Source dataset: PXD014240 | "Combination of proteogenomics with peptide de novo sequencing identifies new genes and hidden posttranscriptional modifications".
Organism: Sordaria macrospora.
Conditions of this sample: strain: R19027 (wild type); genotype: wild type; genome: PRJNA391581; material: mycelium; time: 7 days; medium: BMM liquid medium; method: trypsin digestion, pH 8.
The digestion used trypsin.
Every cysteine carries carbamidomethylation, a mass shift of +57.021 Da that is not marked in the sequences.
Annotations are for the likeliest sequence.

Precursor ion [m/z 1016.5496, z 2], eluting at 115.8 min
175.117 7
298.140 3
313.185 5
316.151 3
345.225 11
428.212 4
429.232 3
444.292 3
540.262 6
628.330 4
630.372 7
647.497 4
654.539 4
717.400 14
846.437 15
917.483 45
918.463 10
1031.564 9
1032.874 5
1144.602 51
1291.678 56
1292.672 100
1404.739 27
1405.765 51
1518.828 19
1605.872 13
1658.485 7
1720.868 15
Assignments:
175.117	y1 +R
345.225	y3 +GL
444.292	y4 +V
630.372	y5 +W
717.400	y6 +S
846.437	y7 +E
917.483	y8 +A
1144.602	y10 +NL
1291.678	y11 +F
1404.739	y12 +L
313.185	b3 +LAQ
428.212	b4 +D
628.330	b6 +SL
298.140	int. DSL-H2O
316.151	int. DSL
429.232	int. DSLL
Assignment: LAQDSLLFNLAESWVGLR
Confidence: 0.99
Not ruled out: none found
Modifications: none
Elemental formula: C93H146N24O27
Theoretical neutral mass: 2031.0789 Da
Intensity explained: 52%
Taxon: Sordaria macrospora
Measured neutral mass: 2031.085 Da
Order not fixed by the main ion series: L1-Q3, S5-L6, N9-L10, G16-L17